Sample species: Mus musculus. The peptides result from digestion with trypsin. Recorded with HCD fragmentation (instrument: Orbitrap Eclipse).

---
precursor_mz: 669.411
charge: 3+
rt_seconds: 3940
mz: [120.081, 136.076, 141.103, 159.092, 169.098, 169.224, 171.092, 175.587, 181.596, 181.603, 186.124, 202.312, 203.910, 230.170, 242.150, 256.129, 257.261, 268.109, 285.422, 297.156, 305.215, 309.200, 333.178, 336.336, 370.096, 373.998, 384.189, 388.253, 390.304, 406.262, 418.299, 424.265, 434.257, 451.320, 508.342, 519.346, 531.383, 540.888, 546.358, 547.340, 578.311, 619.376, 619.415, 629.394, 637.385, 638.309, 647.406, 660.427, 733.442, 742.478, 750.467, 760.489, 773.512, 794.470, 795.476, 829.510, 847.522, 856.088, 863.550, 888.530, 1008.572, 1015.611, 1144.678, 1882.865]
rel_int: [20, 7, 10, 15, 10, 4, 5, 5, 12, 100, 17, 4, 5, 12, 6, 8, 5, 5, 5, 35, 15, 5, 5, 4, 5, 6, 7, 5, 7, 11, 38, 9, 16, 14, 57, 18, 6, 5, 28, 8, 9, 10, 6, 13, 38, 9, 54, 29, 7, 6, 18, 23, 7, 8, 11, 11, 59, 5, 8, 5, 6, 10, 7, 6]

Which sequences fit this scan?
[+304.2071]-LQTLSPAQLLEGK[+304.2071]
Reliability: near certain, 99%

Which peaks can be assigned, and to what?
internal PA-CO (141.103), internal PA (169.098), internal QL (242.150), internal SPA (256.129), internal PAQ (297.156), tag ion (305.215), internal SPAQ (384.189), a1 (390.304), b1 (418.299), y1 (451.320), y2 (508.342), b2 (546.358), y3-H2O (619.376), a3 (619.415), b3-H2O (629.394), y3 (637.385), b3 (647.406), y4-NH3 (733.442), b4-H2O (742.478), y4 (750.467), b4 (760.489), b5-H2O (829.510), b5 (847.522), y5 (863.550), b7 (1015.611)